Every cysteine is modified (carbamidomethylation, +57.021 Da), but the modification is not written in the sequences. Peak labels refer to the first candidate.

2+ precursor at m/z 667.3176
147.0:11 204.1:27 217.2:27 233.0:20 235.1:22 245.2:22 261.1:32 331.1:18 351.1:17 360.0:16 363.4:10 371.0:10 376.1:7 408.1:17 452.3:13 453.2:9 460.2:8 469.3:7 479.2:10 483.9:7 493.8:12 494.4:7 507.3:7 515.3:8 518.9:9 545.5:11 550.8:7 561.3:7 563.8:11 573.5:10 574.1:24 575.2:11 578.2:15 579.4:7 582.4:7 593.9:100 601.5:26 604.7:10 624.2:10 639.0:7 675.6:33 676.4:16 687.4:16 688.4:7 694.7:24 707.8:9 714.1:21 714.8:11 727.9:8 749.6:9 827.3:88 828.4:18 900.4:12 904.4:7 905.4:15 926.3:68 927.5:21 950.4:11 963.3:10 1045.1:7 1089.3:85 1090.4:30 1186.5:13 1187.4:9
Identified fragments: 147.0 is y1 +K; 204.1 is y2 +G; 351.1 is y3 +F; 452.3 is y4 +T; 827.3 is y7 +CSQ; 926.3 is y8 +V; 1089.3 is y9 +Y; 1186.5 is y10 +P; 593.9 is y10(2+); 245.2 is b2 +FP; 408.1 is b3 +Y; 507.3 is b4 +V; 217.2 is a2; 479.2 is a4; 828.4 is y7 13C; 927.5 is y8 13C; 1090.4 is y9 13C
What it could be:
* FPYVCSQTFGK (very high)
Chemical formula: C62H88N14O17S; Theoretical neutral mass: 1332.6173 Da; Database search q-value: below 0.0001; Taxon: Filifactor alocis; Observed mass: 1332.621 Da

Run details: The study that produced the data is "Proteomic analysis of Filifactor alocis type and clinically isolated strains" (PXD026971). Sampled organism(s): Filifactor alocis. Sample details: material: cells; medium: fastidious anaerobe agar; time: 3 days; extract: tryptic digest (PreOmics iST). Enzymatic digestion was performed using trypsin. Note that the data were acquired on Orbitrap Fusion with HCD fragmentation. Expect fragment mass errors of up to 0.5 m/z.